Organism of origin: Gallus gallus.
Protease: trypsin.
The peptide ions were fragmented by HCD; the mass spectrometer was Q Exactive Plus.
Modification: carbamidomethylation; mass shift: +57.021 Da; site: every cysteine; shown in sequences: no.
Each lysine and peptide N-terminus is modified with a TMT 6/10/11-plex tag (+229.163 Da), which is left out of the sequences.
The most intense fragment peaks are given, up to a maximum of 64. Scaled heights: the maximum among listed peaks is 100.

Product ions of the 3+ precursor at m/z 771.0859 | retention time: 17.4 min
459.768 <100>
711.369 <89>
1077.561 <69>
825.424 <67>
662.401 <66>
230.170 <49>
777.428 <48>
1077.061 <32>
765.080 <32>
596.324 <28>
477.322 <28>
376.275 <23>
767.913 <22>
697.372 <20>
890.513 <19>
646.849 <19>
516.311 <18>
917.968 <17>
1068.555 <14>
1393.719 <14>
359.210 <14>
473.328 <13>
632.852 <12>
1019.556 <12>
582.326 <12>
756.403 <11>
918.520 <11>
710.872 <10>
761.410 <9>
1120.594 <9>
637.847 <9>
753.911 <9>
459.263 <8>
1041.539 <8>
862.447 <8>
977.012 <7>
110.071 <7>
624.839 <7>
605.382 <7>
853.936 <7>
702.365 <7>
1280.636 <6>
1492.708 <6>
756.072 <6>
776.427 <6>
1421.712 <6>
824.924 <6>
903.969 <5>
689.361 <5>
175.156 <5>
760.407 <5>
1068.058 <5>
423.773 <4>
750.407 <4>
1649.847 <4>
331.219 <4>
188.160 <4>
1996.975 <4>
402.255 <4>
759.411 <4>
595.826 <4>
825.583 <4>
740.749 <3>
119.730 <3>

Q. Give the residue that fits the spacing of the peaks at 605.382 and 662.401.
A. Observed 57.019, residue mass 57.021, matched to glycine (G).

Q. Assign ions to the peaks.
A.
* 459.768 = b4^2
* 711.369 = b8^2
* 825.424 = b10^2
* 662.401 = y4
* 230.170 = cleaved tag
* 777.428 = y5
* 765.080 = parent-H2O^3
* 596.324 = b6^2
* 477.322 = y2
* 376.275 = y1
* 767.913 = b9^2
* 890.513 = y6
* 646.849 = b7^2
* 516.311 = b5^2
* 917.968 = b12^2
* 1393.719 = y10
* 359.210 = b1
* 1019.556 = y7
* 918.520 = b4
* 1120.594 = y8
* 637.847 = b7-H2O^2
* 977.012 = y13^2
* 605.382 = y3
* 853.936 = b11^2
* 702.365 = b8-H2O^2
* 1280.636 = y9
* 760.407 = y5-NH3
* 1649.847 = b10
* 331.219 = a1
* 402.255 = b3^2
* 759.411 = y5-H2O

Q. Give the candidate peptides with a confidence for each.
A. ESKDICTEIDGQTK [0.99]

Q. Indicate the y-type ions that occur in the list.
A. y1, y2, y3, y4, y5, y6, y7, y8, y9, y10 and y13.